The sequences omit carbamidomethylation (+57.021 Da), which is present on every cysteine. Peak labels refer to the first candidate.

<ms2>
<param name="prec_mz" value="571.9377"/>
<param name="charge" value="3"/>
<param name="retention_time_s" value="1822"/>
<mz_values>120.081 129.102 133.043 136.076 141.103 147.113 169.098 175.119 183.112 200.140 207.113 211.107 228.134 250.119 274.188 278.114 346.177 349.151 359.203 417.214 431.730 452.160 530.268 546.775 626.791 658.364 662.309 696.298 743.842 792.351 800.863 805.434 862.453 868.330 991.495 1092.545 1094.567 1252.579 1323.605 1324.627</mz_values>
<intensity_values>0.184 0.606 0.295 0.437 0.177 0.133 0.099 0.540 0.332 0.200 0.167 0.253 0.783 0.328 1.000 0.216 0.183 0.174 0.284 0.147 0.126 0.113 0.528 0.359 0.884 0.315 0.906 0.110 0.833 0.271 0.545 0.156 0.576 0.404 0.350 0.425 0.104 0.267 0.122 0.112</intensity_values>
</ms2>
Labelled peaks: y(1) (175.119); y(3) (359.203); y(5) (530.268); y(6) (658.364); y(7) (805.434); y(8) (862.453); y(8)++ (431.730); y(9) (991.495); y(10) (1092.545); y(10)++ (546.775); y(11) (1252.579); y(11)++ (626.791); y(12) (1323.605); y(12)++ (662.309); y(13)++ (743.842); y(14)++ (800.863); b(2) (228.134); y(14)-NH3++ (792.351); b(2)-NH3 (211.107); a(2) (200.140); int(NY-CO) (250.119); int(NY) (278.114); int(NYA) (349.151); F immonium (120.081); C(cam) immonium (133.043); Y immonium (136.076)
Proposed peptides:
#1 INYACTEGFKGNPSR, 99%
PTMs: only the fixed ones
Chemical formula: C73H112N22O24S
Calculated mass: 1712.7941 Da
Taxon: Dicentrarchus labrax

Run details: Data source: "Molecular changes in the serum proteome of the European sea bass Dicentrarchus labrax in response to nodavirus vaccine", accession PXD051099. Sample: Dicentrarchus labrax. Recorded for this sample: material: blood serum. The digest was prepared with trypsin. Analysis was carried out on Orbitrap Exploris 480.